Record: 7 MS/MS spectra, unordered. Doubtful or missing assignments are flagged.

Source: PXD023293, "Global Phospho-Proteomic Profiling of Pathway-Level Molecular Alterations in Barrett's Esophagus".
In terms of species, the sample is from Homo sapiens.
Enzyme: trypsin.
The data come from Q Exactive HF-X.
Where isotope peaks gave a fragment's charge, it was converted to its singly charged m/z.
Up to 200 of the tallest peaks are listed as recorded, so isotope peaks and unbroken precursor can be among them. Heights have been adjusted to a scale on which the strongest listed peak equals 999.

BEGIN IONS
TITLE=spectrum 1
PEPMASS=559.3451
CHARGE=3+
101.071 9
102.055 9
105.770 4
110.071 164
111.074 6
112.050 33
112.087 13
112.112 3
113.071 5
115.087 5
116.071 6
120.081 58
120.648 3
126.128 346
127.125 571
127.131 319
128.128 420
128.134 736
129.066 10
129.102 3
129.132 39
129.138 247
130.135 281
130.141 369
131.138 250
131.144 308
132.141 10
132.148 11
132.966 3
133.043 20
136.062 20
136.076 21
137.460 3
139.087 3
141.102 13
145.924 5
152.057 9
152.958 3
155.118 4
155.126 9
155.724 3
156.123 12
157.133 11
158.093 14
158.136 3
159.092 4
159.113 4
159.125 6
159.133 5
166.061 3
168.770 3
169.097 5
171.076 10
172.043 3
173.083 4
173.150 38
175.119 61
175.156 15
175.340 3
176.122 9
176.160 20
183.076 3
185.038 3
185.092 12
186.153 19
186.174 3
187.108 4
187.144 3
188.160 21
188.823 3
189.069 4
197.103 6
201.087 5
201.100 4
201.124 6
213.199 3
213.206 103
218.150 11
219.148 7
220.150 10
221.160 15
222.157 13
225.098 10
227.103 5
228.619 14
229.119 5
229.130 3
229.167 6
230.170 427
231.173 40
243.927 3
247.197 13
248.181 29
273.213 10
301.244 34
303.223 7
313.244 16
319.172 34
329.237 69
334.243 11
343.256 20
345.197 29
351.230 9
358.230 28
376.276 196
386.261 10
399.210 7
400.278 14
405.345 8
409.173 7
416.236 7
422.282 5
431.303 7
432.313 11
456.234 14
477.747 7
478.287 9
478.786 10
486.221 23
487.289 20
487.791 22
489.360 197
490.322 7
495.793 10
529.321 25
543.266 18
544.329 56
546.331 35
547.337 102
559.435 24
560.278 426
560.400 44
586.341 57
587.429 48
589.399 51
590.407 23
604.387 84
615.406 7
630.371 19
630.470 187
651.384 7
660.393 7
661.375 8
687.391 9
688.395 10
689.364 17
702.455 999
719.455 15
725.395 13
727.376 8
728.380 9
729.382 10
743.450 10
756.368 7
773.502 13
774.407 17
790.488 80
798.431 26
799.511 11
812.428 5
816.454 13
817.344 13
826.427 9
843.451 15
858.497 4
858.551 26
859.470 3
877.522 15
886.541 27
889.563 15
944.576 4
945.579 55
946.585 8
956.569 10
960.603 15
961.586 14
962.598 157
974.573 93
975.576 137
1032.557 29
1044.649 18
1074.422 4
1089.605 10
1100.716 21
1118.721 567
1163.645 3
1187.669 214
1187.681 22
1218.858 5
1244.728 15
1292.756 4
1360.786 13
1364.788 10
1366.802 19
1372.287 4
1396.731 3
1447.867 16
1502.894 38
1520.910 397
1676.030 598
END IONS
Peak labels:
376.276  y1
489.360  y2
604.387  y3
790.488  y5
877.522  y6
974.573  y7
487.791  y7++
1089.605  y8
587.429  b1
702.455  b2
799.511  b3
886.541  b4
487.289  b5++
1187.669  b7
956.569  y7-H2O
478.786  y7-H2O++
478.287  b5-H2O++
858.551  a4
1676.030  precursor
486.221  int(PSSVD)
230.170  intact tag
126.128  reporter ion
127.125  reporter ion
127.131  reporter ion
128.128  reporter ion
128.134  reporter ion
129.132  reporter ion
129.138  reporter ion
130.135  reporter ion
130.141  reporter ion
131.138  reporter ion
131.144  reporter ion
132.141  reporter ion isotope
132.148  reporter ion isotope
231.173  intact tag isotope
First choice: [+229.1629]-K[+229.1629]DPSSVDIK[+229.1629]
Posterior probability: 99%
Mods: a TMT 6/10/11-plex tag on the N-terminus, a TMT 6/10/11-plex tag on K1 and a TMT 6/10/11-plex tag on K9
Elemental formula: C66[13C]12H133N14[15N]3O22
Precursor error: +0.6 ppm
Order taken from the database: none

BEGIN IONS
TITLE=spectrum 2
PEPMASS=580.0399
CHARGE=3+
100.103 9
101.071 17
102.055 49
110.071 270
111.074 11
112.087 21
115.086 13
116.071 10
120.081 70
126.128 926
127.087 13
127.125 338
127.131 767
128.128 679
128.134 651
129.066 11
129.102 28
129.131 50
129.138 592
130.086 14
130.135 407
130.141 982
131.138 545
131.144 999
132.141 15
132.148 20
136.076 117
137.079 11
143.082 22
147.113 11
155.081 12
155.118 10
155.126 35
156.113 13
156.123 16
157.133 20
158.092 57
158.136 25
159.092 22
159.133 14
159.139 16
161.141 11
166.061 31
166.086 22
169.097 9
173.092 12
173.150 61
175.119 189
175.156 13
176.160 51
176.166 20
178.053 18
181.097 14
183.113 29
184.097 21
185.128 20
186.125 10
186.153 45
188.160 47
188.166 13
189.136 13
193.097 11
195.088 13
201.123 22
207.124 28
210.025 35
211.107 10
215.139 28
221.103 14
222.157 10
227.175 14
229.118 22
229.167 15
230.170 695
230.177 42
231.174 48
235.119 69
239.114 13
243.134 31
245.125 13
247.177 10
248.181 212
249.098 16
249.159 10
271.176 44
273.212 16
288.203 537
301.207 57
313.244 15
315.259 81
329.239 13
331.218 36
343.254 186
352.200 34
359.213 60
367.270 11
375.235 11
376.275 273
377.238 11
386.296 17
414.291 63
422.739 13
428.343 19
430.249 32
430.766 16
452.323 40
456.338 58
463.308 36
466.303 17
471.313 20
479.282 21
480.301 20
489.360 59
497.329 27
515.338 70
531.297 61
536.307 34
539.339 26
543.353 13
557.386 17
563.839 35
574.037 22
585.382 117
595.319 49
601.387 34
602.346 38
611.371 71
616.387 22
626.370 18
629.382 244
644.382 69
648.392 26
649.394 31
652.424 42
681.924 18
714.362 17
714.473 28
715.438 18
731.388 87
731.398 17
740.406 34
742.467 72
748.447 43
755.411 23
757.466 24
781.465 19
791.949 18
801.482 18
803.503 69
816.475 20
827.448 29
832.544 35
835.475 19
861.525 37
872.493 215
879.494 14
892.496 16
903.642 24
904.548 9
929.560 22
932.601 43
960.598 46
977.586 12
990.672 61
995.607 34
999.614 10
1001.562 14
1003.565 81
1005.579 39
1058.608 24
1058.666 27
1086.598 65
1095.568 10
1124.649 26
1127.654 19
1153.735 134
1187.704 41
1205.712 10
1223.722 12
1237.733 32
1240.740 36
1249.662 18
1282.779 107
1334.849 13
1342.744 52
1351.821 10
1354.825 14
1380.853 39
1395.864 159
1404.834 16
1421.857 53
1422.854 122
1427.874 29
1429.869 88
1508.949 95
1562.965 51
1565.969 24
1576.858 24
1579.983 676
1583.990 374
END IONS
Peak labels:
376.275  y1
367.270  y2++
903.642  y4
452.323  y4++
990.672  y5
1153.735  y6
1282.779  y7
1395.864  y8
343.254  b1
456.338  b2
585.382  b3
748.447  b4
835.475  b5
892.496  b6
1005.579  b7
681.924  b8++
315.259  a1
428.343  a2
557.386  a3
977.586  a7
574.037  precursor-H2O+++
102.055  immonium E
136.076  immonium Y
230.170  intact tag
126.128  reporter ion
127.125  reporter ion
127.131  reporter ion
128.128  reporter ion
128.134  reporter ion
129.131  reporter ion
129.138  reporter ion
130.135  reporter ion
130.141  reporter ion
131.138  reporter ion
131.144  reporter ion
132.141  reporter ion isotope
132.148  reporter ion isotope
137.079  immonium Y isotope
231.174  intact tag isotope
First choice: [+229.1629]-LLEYSGLK[+229.1629]K[+229.1629]
Posterior probability: 99%
Mods: a TMT 6/10/11-plex tag on the N-terminus, a TMT 6/10/11-plex tag on K8 and a TMT 6/10/11-plex tag on K9
Elemental formula: C73[13C]12H143N14[15N]3O20
Precursor error: -1.7 ppm
Order taken from the database: none

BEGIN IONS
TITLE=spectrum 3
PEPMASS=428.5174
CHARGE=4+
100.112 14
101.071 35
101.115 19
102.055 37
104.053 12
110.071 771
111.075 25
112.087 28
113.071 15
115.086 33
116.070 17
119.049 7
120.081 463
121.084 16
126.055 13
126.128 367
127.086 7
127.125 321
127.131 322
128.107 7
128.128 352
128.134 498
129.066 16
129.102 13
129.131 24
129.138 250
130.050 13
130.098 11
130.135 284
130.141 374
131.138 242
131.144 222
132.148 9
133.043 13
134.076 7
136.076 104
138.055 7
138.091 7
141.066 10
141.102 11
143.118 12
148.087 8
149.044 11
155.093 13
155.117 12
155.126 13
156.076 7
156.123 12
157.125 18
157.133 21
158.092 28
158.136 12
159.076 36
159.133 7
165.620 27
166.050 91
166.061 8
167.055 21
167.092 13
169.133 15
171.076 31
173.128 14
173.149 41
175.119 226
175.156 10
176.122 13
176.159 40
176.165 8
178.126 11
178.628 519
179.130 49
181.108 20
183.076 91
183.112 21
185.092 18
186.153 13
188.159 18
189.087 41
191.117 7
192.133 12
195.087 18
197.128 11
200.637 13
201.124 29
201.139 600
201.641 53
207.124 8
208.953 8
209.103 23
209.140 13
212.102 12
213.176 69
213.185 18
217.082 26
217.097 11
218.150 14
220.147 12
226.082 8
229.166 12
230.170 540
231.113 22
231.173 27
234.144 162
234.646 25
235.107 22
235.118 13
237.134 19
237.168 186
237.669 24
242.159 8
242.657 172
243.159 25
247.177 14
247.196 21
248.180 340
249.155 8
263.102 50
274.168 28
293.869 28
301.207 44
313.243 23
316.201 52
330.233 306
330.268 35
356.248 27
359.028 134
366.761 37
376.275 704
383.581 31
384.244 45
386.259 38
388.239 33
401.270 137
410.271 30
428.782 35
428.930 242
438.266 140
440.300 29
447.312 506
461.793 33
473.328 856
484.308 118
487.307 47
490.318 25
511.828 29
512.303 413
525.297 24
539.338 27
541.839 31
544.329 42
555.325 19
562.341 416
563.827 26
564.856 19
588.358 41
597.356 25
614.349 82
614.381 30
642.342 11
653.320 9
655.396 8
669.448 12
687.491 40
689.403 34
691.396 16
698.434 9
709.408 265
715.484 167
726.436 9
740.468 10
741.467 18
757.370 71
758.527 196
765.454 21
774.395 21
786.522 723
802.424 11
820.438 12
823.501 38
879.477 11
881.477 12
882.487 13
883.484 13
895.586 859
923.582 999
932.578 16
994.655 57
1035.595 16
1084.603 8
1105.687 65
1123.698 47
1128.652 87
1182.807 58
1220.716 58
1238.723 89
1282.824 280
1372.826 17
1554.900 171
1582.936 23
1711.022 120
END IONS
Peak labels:
376.275  y1
473.328  y2
237.168  y2++
588.358  y3
689.403  y4
715.484  b2
786.522  b3
923.582  b4
511.828  b5++
1123.698  b6
1238.723  b7
1105.687  b6-H2O
1220.716  b7-H2O
330.233  a1
687.491  a2
758.527  a3
895.586  a4
101.071  immonium Q
110.071  immonium H
230.170  intact tag
126.128  reporter ion
127.125  reporter ion
127.131  reporter ion
128.128  reporter ion
128.134  reporter ion
129.131  reporter ion
129.138  reporter ion
130.135  reporter ion
130.141  reporter ion
131.138  reporter ion
131.144  reporter ion
111.075  immonium H isotope
132.148  reporter ion isotope
231.173  intact tag isotope
237.669  y2++ isotope
First choice: [+229.1629]-QK[+229.1629]AHVTDPK[+229.1629]
Posterior probability: 99%
Mods: a TMT 6/10/11-plex tag on the N-terminus, a TMT 6/10/11-plex tag on K2 and a TMT 6/10/11-plex tag on K9
Elemental formula: C68[13C]12H134N17[15N]3O20
Precursor error: +0.5 ppm
Order taken from the database: Q1-K2

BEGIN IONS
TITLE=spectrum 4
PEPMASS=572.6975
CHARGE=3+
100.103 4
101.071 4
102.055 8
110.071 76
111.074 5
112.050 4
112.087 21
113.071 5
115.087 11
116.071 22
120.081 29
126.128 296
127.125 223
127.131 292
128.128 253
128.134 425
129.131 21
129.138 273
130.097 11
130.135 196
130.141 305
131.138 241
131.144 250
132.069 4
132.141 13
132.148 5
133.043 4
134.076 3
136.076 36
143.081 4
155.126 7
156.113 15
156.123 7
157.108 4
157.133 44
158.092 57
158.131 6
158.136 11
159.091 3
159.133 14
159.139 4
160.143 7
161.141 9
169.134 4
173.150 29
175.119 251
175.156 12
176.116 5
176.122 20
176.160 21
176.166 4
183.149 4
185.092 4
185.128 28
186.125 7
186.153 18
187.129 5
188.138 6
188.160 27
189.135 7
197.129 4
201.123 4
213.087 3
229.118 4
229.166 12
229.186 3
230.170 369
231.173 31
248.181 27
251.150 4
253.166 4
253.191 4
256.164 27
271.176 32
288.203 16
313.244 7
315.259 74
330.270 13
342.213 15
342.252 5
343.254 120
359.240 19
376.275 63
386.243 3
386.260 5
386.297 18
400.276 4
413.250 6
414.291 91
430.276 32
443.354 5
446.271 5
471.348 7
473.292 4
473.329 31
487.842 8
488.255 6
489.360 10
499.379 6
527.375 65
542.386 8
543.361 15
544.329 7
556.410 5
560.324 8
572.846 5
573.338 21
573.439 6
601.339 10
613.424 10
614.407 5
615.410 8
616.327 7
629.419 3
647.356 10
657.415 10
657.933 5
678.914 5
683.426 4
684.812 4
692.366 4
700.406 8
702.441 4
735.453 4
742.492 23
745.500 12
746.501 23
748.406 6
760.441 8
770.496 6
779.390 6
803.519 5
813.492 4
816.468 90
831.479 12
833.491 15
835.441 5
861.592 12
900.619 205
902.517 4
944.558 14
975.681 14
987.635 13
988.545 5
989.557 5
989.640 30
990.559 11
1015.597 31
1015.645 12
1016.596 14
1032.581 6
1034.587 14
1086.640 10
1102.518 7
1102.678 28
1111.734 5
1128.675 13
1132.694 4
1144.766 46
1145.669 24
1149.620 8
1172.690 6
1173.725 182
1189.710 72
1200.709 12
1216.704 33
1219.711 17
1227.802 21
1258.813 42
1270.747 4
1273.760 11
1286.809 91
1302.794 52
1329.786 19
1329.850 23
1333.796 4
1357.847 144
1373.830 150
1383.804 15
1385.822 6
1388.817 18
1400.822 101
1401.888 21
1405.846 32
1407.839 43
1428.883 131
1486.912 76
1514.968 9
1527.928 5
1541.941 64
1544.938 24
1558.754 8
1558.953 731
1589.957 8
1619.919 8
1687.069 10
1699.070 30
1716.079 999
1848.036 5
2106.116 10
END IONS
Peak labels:
175.119  y1
288.203  y2
359.240  y3
430.276  y4
543.361  y5
900.619  y6
1015.645  y7
1102.678  y8
1189.710  y9
1302.794  y10
1373.830  y11
343.254  b1
414.291  b2
527.375  b3
614.407  b4
816.468  b6
1173.725  b7
1286.809  b8
1357.847  b9
1428.883  b10
157.108  y1-H2O
158.092  y1-NH3
271.176  y2-NH3
342.213  y3-NH3
413.250  y4-NH3
1172.690  y9-NH3
683.426  b5-H2O
315.259  a1
386.297  a2
499.379  a3
1258.813  a8
1329.850  a9
1716.079  precursor
256.164  int(IAA)
542.386  int(K[+229.1629]IA)
560.324  int(SDK[+229.1629])
613.424  int(K[+229.1629]IAA)
647.356  int(SSDK[+229.1629])
657.415  int(DK[+229.1629]IA)
112.087  immonium R-NH3
230.170  intact tag
126.128  reporter ion
127.125  reporter ion
127.131  reporter ion
128.128  reporter ion
128.134  reporter ion
129.131  reporter ion
129.138  reporter ion
130.135  reporter ion
130.141  reporter ion
131.138  reporter ion
131.144  reporter ion
132.141  reporter ion isotope
132.148  reporter ion isotope
176.122  y1 isotope
231.173  intact tag isotope
First choice: [+229.1629]-LALSSDK[+229.1629]IAALR
Posterior probability: 99%
Mods: a TMT 6/10/11-plex tag on the N-terminus and a TMT 6/10/11-plex tag on K7
Elemental formula: C71[13C]8H140N18[15N]2O21
Precursor error: -0.2 ppm
Order taken from the database: none

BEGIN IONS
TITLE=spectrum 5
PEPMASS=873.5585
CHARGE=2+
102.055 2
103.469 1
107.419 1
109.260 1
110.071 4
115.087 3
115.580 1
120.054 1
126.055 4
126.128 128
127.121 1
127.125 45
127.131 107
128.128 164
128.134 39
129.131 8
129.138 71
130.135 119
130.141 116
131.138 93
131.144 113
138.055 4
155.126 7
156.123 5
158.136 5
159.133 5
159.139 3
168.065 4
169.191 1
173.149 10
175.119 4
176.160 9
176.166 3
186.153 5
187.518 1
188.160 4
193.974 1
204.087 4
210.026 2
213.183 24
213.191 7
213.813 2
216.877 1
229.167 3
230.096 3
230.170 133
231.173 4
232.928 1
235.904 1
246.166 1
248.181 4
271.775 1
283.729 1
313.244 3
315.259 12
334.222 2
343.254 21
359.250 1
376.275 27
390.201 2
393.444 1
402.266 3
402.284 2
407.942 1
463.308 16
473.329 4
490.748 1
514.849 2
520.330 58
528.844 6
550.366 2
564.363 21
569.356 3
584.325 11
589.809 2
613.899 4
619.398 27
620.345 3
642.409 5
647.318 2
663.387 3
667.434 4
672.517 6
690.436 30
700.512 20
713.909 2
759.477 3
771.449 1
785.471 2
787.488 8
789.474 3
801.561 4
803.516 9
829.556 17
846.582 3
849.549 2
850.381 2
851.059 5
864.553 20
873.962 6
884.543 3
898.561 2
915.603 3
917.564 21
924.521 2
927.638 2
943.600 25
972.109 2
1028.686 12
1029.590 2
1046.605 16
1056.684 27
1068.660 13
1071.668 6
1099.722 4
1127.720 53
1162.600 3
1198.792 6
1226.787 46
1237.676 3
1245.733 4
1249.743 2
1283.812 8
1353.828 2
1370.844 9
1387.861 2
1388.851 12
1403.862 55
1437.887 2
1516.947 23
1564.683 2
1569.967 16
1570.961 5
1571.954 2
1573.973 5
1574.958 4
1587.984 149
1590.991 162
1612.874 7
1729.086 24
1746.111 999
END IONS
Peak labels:
376.275  y1
463.308  y2
520.330  y3
619.398  y4
690.436  y5
803.516  y6
402.266  y6++
917.564  y7
1046.605  y8
1403.862  y9
343.254  b1
700.512  b2
829.556  b3
943.600  b4
1056.684  b5
528.844  b5++
1127.720  b6
564.363  b6++
1226.787  b7
613.899  b7++
1283.812  b8
642.409  b8++
1370.844  b9
359.250  y1-NH3
315.259  a1
672.517  a2
801.561  a3
915.603  a4
1028.686  a5
1099.722  a6
1198.792  a7
864.553  precursor-H2O++
1746.111  precursor
102.055  immonium E
230.170  intact tag
126.128  reporter ion
127.121  reporter ion
127.125  reporter ion
127.131  reporter ion
128.128  reporter ion
128.134  reporter ion
129.131  reporter ion
129.138  reporter ion
130.135  reporter ion
130.141  reporter ion
131.138  reporter ion
131.144  reporter ion
231.173  intact tag isotope
First choice: [+229.1629]-IK[+229.1629]ENLAVGSK[+229.1629]
Posterior probability: 99%
Mods: a TMT 6/10/11-plex tag on the N-terminus, a TMT 6/10/11-plex tag on K2 and a TMT 6/10/11-plex tag on K10
Elemental formula: C70[13C]12H143N16[15N]3O21
Precursor error: +0.3 ppm
Order taken from the database: none

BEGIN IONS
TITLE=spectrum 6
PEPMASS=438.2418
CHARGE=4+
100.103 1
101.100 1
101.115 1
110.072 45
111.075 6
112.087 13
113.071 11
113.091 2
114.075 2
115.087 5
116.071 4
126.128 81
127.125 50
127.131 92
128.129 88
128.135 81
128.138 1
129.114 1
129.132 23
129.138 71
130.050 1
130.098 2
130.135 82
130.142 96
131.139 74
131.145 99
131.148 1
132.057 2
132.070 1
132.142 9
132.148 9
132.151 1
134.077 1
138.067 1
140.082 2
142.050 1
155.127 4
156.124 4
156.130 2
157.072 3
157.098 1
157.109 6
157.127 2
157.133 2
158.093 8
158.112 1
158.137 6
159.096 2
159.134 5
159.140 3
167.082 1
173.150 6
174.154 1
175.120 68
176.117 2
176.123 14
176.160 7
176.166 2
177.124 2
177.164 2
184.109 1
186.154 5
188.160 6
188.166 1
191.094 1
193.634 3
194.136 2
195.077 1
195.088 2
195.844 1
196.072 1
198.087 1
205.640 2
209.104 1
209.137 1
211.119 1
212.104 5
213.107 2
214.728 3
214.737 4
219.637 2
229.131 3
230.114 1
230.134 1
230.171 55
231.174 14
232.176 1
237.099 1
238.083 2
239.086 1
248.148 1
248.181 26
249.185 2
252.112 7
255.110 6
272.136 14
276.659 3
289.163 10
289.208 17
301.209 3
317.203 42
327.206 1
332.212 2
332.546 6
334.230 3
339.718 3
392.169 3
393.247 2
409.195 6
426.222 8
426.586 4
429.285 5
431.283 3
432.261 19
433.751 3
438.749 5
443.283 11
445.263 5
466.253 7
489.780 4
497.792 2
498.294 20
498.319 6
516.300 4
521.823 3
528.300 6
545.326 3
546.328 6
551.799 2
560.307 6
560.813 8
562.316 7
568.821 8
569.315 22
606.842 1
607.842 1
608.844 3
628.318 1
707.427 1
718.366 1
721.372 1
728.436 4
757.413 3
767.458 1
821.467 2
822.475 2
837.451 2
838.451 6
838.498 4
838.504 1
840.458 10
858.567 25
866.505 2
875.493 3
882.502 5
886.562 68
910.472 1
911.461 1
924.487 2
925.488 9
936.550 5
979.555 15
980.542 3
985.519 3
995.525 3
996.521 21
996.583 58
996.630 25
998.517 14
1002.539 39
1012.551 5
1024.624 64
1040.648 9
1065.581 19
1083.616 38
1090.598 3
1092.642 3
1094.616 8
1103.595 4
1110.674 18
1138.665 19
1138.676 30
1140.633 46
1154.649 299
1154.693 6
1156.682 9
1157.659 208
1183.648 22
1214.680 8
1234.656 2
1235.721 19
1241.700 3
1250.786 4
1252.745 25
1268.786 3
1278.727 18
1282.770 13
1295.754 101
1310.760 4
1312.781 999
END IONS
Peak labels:
175.120  y1
466.253  y4
757.413  y7
569.315  y10++
1234.656  y11
317.203  b1
445.263  b2
516.300  b3
837.451  b6
1090.598  b8
157.109  y1-H2O
158.093  y1-NH3
560.307  y10-H2O++
498.294  b3-H2O
289.208  a1
110.072  immonium H
112.087  immonium R-NH3
129.114  immonium R
230.171  intact tag
126.128  reporter ion
127.125  reporter ion
127.131  reporter ion
128.129  reporter ion
128.135  reporter ion
128.138  reporter ion
129.132  reporter ion
129.138  reporter ion
130.135  reporter ion
130.142  reporter ion
131.139  reporter ion
131.145  reporter ion
131.148  reporter ion
111.075  immonium H isotope
113.091  immonium R-NH3 isotope
159.096  y1-NH3 isotope
176.123  y1 isotope
177.124  y1 2nd isotope
231.174  intact tag isotope
232.176  intact tag 2nd isotope
560.813  y10-H2O++ isotope
First choice: [+229.1629]-SQAPSHRPPPPGHR
Posterior probability: 60%

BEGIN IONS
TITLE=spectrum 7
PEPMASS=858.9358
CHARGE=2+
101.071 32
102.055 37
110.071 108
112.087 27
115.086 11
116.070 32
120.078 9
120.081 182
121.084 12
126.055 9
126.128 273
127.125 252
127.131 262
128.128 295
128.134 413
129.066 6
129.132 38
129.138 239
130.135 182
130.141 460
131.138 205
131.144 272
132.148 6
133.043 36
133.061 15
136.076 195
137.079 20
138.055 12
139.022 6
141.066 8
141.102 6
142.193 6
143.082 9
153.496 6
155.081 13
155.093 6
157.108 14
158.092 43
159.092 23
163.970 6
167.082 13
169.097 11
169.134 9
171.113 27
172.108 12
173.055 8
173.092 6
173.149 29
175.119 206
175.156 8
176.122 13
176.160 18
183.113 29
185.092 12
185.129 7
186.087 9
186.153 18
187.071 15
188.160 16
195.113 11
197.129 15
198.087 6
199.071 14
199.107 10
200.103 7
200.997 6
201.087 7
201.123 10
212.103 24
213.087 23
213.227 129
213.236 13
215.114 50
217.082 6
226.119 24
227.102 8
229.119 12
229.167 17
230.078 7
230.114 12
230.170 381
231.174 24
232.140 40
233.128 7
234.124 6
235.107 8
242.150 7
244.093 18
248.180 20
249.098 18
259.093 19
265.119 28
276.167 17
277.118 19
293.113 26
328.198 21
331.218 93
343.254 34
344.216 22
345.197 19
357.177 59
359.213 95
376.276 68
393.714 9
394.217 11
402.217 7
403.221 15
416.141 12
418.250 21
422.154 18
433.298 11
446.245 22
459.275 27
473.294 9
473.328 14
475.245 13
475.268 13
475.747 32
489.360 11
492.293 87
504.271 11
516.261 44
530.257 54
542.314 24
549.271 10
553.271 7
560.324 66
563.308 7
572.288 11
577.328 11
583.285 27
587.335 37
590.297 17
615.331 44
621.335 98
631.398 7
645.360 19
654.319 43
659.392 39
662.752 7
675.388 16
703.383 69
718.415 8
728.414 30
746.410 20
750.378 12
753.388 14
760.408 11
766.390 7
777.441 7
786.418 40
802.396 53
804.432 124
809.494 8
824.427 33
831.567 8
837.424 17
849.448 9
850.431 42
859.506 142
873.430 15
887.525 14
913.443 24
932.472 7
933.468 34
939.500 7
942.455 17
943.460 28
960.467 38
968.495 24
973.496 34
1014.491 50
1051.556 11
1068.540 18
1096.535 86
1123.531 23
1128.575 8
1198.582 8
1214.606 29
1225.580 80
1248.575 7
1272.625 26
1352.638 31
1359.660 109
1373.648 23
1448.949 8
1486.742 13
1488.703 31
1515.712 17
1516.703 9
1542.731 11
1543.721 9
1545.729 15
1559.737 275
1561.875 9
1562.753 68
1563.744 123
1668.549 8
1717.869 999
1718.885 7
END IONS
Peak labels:
175.119  y1
232.140  y2
492.293  y4
621.335  y5
750.378  y6
913.443  y7
1014.491  y8
1214.606  y10
359.213  b1
446.245  b2
590.297  b4
703.383  b5
804.432  b6
1096.535  b8
1225.580  b9
157.108  y1-H2O
158.092  y1-NH3
215.114  y2-NH3
328.198  y3-NH3
572.288  b4-H2O
786.418  b6-H2O
331.218  a1
418.250  a2
475.268  a3
675.388  a5
1068.540  a8
850.431  precursor-NH3++
422.154  int(YEE)
102.055  immonium E
112.087  immonium R-NH3
120.081  immonium F
136.076  immonium Y
230.170  intact tag
126.128  reporter ion
127.125  reporter ion
127.131  reporter ion
128.128  reporter ion
128.134  reporter ion
129.132  reporter ion
129.138  reporter ion
130.135  reporter ion
130.141  reporter ion
131.138  reporter ion
131.144  reporter ion
121.084  immonium F isotope
132.148  reporter ion isotope
137.079  immonium Y isotope
176.122  y1 isotope
231.174  intact tag isotope
First choice: [+229.1629]-ESGSLTYEEFLGR
Posterior probability: 99%
Mods: a TMT 6/10/11-plex tag on the N-terminus
Elemental formula: C73[13C]4H118N17[15N]O26
Precursor error: +0.1 ppm
Order taken from the database: F10-L11